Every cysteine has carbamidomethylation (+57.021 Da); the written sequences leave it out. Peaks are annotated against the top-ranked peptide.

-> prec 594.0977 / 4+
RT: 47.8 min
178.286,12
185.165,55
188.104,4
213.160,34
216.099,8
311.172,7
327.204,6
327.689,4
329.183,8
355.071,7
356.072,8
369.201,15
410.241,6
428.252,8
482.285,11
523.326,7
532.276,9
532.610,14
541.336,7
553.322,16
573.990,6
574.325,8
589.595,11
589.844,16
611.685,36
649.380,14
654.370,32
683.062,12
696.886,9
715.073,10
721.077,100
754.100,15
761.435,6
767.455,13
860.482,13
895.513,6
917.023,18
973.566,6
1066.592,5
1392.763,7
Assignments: 369.201 (y(3) +GHR); 482.285 (y(4) +I); 553.322 (y(5) +A); 654.370 (y(6) +T); 327.689 (y(6) 2+); 767.455 (y(7) +L); 895.513 (y(8) +Q); 1392.763 (y(13)); 696.886 (y(13) 2+); 860.482 (y(16) 2+ +AQK); 573.990 (y(16) 3+); 917.023 (y(17) 2+ +L); 611.685 (y(17) 3+); 973.566 (y(18) 2+ +I); 649.380 (y(18) 3+); 683.062 (y(19) 3+ +T); 721.077 (y(20) 3+ +N); 754.100 (y(21) 3+ +V); 213.160 (b(2) +IV); 327.204 (b(3) +N); 428.252 (b(4) +T); 541.336 (b(5) +I); 410.241 (b(4)-H2O); 523.326 (b(5)-H2O); 185.165 (a(2)); 589.595 (prec-H2O 4+); 589.844 (prec-NH3 4+); 188.104 (NT-CO internal); 216.099 (NT internal); 311.172 (NTI-H2O internal); 329.183 (NTI internal); 574.325 (y(16) 3+ M+1)
Rank 1: IVNTILAQKPELSAQLTAIGHR
Est. probability: 0.99
Mods: none | Elemental formula: C105H181N31O31 | Calculated mass: 2372.3540 Da | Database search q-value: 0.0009 | Protein: Acetate kinase (ackA, P0A6A5) | Taxon: Escherichia coli | Specificity: one end was not made by the enzyme | Order taken from the database: A7-K9, P10-A14, G20-R22

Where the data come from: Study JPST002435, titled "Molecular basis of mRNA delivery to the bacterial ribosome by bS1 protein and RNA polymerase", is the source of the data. The sample was prepared from Escherichia coli. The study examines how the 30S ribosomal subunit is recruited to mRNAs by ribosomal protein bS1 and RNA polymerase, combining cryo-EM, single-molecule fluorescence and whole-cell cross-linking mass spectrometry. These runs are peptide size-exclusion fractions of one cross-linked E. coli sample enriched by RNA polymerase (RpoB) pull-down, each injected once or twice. The sample: fraction: peptide SEC fraction 7. Proteolytic enzyme: trypsin. Instrument = Orbitrap Fusion Lumos; fragmentation = HCD.